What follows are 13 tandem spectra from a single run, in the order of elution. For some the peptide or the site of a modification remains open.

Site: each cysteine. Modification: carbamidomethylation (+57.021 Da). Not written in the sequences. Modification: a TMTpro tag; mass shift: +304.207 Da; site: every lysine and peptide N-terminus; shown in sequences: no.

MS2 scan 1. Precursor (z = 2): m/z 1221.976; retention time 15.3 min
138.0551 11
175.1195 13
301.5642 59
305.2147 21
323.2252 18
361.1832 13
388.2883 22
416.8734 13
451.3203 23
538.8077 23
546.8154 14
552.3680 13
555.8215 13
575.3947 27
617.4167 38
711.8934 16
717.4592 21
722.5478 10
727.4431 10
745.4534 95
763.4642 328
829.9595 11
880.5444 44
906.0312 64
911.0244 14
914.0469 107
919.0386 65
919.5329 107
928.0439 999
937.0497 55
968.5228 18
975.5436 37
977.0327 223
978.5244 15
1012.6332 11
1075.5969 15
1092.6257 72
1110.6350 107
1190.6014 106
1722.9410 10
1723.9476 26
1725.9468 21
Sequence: unidentified

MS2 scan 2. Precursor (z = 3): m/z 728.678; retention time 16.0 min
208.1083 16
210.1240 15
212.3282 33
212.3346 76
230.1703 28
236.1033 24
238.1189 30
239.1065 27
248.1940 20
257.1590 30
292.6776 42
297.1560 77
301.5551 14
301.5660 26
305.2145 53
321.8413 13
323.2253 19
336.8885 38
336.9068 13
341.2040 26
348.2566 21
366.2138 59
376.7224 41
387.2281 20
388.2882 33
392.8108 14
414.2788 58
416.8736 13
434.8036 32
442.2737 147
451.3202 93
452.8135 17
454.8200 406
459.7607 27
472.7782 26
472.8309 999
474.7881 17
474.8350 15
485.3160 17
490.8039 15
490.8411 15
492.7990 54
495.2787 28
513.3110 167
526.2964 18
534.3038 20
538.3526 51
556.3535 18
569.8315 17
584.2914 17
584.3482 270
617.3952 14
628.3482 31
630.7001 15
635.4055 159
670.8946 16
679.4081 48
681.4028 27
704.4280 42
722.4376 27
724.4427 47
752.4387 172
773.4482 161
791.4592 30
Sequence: none found

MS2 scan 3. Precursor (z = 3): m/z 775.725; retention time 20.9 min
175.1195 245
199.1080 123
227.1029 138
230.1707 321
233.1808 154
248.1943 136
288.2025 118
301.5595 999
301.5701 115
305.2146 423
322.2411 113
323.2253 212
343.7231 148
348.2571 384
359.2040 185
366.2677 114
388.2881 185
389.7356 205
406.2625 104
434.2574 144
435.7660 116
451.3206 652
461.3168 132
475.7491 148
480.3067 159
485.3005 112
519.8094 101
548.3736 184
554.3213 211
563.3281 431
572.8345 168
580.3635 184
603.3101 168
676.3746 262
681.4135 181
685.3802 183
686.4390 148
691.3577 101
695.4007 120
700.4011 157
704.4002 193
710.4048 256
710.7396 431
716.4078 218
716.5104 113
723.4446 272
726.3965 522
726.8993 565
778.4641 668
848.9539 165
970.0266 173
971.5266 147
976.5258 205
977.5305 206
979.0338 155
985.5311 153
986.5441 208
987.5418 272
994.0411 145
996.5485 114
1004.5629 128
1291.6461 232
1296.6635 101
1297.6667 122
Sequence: RRS(+79.97)PSVSS(+79.97)PEPTEK, 75% or RRS(+79.97)PSVS(+79.97)SPEPTEK, 15%
The fragments leave the site open.
Source protein: Serine/arginine repetitive matrix protein 2 (Srrm2, Q8BTI8)
Labelled peaks under the best match: 451.3206 -> y1; 580.3635 -> y2; 681.4135 -> y3; 778.4641 -> y4; 389.7356 -> y4^2; 1004.5629 -> y6; 461.3168 -> b1; 986.5441 -> y6-H2O; 987.5418 -> y6-NH3; 686.4390 -> b3-H3PO4; 343.7231 -> b3-H3PO4^2; 435.7660 -> b5-H3PO4^2; 475.7491 -> b5-H2O^2; 485.3005 -> b6-H3PO4^2; 305.2146 -> whole tag

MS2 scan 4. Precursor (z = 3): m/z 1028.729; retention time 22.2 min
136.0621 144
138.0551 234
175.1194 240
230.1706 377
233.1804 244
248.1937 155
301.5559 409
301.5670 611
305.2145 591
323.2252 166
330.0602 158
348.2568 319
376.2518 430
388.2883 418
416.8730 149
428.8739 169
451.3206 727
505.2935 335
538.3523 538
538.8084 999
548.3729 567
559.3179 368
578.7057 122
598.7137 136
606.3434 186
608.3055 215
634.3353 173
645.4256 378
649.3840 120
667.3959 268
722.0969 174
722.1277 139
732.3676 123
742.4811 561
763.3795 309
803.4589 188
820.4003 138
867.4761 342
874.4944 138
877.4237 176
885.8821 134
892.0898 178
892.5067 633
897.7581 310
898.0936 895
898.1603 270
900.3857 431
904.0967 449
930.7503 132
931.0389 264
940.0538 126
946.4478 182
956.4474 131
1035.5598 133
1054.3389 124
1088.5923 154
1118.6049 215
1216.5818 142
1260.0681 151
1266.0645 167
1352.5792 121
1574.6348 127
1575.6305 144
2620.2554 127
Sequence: none found

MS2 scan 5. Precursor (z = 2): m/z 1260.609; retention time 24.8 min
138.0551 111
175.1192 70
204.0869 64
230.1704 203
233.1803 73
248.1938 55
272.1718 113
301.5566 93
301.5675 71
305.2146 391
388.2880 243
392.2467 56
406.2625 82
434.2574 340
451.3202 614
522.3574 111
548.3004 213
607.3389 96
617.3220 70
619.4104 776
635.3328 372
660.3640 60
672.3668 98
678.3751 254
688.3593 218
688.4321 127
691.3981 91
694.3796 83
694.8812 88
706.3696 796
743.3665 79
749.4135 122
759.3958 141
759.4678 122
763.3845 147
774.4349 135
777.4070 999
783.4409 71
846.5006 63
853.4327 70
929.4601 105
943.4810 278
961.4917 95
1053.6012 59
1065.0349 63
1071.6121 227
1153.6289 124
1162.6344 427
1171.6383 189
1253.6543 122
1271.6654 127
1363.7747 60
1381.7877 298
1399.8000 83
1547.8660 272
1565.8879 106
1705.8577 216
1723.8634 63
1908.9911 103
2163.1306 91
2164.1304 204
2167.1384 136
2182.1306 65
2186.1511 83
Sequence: ENSAAPS(+79.97)PGRPQSAS(+79.97)PAK, 98%
Calculated monoisotopic mass: 2519.2068 Da; Source protein: Paralemmin-1 (Palm, Q9Z0P4)
Labelled peaks: 451.3202 -> y1; 522.3574 -> y2; 619.4104 -> y3; 434.2574 -> b1; 548.3004 -> b2; 635.3328 -> b3; 706.3696 -> b4; 777.4070 -> b5; 688.4321 -> y4-H3PO4; 759.4678 -> y5-H3PO4; 846.5006 -> y6-H3PO4; 1071.6121 -> y8-H3PO4; 1381.7877 -> y11-H3PO4; 691.3981 -> y11-H3PO4^2; 617.3220 -> b3-H2O; 688.3593 -> b4-H2O; 759.3958 -> b5-H2O; 943.4810 -> b7-H3PO4; 1253.6543 -> b10-H3PO4; 406.2625 -> a1; 607.3389 -> a3; 678.3751 -> a4; 749.4135 -> a5; 305.2146 -> whole tag

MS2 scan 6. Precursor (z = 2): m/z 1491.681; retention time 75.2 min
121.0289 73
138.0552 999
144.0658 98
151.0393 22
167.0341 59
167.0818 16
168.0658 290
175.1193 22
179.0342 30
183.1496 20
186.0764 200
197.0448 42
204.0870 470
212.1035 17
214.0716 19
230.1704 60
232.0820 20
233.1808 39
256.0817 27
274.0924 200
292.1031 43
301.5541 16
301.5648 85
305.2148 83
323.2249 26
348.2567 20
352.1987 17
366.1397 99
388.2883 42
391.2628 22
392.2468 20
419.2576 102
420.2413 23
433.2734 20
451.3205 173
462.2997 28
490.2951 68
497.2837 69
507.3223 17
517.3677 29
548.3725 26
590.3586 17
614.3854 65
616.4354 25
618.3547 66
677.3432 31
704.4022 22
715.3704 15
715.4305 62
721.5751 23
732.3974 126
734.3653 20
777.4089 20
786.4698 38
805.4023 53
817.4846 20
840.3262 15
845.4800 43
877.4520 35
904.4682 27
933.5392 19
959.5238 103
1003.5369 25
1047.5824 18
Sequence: no reliable match

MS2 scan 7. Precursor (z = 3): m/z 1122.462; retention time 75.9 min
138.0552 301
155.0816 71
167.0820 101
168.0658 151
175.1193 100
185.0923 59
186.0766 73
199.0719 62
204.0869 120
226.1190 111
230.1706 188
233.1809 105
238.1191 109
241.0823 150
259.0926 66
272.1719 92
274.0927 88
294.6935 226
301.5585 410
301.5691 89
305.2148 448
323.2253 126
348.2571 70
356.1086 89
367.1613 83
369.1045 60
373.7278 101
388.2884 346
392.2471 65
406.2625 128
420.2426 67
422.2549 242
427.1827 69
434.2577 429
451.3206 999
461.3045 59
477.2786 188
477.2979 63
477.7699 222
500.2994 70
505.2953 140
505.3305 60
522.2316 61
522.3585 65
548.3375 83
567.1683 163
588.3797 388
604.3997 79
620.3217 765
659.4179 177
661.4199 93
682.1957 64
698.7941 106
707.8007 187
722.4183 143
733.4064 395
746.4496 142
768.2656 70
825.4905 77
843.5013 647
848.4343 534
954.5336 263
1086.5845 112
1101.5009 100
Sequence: unidentified

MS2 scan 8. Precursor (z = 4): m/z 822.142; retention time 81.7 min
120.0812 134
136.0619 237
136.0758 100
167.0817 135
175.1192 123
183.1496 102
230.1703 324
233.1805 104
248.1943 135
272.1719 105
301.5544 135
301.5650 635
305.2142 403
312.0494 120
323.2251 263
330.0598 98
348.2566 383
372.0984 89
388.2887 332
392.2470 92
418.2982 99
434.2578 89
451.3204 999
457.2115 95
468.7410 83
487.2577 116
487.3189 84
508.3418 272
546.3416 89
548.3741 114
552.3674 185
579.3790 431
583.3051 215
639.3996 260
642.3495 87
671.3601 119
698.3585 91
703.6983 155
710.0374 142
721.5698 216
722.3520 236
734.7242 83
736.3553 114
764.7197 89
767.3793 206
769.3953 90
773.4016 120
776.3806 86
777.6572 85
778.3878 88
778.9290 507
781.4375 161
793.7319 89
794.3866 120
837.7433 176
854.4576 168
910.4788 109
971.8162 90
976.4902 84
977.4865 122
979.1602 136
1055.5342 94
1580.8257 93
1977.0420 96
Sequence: YDLASHLGIRGS(+79.97)PRDS(+79.97)DAESDAGK, 80% or YDLAS(+79.97)HLGIRGS(+79.97)PRDSDAESDAGK, 10%
The fragments leave the site open.
Source protein: Microtubule cross-linking factor 3 (Mtcl3, Q6NZL0)
Labelled peaks under the best match: 451.3204 -> y1; 508.3418 -> y2; 579.3790 -> y3; 781.4375 -> y5; 910.4788 -> y6; 583.3051 -> b2; 854.4576 -> b5; 767.3793 -> y12-H3PO4^2; 487.2577 -> b6-H2O^2; 778.9290 -> b12-H3PO4^2; 136.0758 -> immonium Y; 305.2142 -> whole tag

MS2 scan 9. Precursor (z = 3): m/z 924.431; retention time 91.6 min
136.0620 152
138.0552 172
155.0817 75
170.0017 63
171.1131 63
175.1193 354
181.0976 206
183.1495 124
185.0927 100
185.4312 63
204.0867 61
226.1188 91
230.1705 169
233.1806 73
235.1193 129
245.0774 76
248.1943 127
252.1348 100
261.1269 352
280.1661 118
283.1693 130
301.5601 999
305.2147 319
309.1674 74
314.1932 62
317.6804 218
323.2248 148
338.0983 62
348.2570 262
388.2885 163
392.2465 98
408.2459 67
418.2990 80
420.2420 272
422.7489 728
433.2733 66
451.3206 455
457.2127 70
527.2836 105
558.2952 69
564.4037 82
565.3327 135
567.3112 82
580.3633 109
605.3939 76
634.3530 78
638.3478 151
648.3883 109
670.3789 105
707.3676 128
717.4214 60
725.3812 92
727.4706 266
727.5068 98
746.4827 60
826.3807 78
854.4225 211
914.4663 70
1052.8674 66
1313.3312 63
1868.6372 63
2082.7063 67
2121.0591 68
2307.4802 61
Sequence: no peptide assigned

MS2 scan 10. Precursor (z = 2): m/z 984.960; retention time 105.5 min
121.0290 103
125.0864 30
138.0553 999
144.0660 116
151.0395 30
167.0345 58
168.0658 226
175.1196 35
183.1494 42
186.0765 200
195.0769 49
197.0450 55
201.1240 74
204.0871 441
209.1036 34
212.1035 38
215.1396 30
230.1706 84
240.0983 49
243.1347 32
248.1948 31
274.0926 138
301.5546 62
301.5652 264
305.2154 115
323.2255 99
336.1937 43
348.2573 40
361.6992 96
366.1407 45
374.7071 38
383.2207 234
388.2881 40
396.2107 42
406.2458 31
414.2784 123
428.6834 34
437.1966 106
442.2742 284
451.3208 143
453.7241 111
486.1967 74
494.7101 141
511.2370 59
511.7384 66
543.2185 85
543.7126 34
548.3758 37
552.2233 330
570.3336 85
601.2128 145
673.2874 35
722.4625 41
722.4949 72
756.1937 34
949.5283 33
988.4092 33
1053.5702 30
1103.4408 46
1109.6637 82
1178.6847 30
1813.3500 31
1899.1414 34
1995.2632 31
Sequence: unassigned

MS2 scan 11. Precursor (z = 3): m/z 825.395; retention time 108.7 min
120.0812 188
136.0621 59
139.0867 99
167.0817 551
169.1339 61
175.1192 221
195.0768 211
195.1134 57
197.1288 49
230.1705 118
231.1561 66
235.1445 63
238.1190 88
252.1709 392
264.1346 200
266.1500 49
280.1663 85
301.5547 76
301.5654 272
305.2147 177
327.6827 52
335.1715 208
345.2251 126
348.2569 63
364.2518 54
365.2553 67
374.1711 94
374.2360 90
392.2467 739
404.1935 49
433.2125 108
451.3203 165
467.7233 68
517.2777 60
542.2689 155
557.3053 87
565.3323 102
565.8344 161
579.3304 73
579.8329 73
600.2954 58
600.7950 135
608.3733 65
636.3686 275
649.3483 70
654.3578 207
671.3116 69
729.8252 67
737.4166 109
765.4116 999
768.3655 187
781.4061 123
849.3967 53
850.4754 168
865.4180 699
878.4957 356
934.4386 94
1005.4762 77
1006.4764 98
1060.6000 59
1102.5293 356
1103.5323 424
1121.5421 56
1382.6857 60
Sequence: no peptide assigned

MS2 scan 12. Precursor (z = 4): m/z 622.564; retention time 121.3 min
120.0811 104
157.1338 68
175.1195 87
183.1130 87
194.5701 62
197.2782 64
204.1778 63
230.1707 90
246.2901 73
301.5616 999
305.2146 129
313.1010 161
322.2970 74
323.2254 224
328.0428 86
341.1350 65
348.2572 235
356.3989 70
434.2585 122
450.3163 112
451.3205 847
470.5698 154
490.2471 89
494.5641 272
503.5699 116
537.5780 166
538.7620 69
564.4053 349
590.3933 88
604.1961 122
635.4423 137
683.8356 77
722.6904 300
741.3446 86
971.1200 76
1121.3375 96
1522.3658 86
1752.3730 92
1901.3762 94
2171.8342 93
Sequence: no confident match

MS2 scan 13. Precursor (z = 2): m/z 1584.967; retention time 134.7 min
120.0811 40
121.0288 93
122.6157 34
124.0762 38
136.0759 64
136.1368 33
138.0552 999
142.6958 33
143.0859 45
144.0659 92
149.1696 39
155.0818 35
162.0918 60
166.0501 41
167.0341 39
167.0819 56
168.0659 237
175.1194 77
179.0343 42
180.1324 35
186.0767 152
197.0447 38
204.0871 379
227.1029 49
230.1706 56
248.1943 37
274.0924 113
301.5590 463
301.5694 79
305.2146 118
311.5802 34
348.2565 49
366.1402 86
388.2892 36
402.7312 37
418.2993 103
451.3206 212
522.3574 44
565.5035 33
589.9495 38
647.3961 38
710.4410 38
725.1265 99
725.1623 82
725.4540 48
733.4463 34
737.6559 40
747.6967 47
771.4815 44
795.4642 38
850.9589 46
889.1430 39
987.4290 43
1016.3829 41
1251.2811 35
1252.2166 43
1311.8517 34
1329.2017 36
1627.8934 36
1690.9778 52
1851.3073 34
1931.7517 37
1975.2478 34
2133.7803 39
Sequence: unidentified

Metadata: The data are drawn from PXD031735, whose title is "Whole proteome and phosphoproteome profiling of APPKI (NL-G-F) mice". Source species: Mus musculus. Enzyme used for proteolysis: trypsin. MS/MS on Q Exactive HF, fragmentation by HCD.